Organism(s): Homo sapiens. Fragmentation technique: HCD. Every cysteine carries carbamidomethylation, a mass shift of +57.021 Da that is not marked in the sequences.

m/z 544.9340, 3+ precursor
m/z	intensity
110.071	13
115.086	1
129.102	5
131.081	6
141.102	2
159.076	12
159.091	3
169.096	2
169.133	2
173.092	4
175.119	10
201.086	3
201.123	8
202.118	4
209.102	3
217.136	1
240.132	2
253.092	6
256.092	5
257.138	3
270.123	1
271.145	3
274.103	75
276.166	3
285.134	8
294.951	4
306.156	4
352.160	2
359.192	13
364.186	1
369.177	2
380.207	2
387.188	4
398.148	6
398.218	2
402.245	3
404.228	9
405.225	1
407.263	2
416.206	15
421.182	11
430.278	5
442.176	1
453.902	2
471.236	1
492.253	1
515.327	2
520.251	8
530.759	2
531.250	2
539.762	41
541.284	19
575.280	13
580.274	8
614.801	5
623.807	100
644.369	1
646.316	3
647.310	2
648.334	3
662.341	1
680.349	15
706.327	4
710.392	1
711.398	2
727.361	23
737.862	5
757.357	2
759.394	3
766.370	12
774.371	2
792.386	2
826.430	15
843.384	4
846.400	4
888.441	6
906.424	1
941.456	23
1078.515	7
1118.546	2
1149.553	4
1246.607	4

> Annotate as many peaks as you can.
y1 +R	175.119
y2 +T	276.166
y3 +Q	404.228
y4 +H	541.284
y4^2	271.145
y5 +W	727.361
y5^2	364.186
y6 +V	826.430
y7 +D	941.456
y7^2	471.236
y8 +H	1078.515
y8^2	539.762
y9 +A	1149.553
y9^2	575.280
y10 +P	1246.607
y10^2	623.807
y11^2 +I	680.349
y11^3	453.902
y12^2 +D	737.862
y13^2 +G	766.370
b2 +TG	159.076
b3 +D	274.103
b4 +I	387.188
b9	906.424
y8-H2O^2	530.759
y8-NH3^2	531.250
y10-H2O^2	614.801
b3-H2O	256.092
b4-H2O	369.177
a2	131.081
a4	359.192
int PA-CO	141.102
int PA	169.096
int AH	209.102
int HD	253.092
int PAH	306.156
int HDV	352.160
int PAHD	421.182
int PAHDV	520.251
int PAHDVW	706.327
imm(H)	110.071
imm(W)	159.091

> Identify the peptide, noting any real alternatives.
TGDIPAHDVWHQTR
ID confidence: 99%